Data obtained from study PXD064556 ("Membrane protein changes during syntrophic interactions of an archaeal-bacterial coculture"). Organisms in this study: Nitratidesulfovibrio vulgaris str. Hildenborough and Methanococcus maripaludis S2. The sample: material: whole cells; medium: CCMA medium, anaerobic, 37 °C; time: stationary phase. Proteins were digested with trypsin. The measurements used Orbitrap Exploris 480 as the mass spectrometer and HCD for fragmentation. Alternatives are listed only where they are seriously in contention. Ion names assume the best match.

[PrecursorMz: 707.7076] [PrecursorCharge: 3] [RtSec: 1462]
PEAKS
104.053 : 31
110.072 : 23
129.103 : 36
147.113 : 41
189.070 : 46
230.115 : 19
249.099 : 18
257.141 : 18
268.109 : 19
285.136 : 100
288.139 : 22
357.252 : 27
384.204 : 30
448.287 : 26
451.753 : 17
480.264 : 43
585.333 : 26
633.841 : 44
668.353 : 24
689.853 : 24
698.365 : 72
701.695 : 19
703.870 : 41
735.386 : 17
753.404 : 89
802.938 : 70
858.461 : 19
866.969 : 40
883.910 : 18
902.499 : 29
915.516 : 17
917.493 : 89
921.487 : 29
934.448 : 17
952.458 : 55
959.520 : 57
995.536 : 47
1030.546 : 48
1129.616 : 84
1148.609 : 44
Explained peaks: -
Candidate: no confident match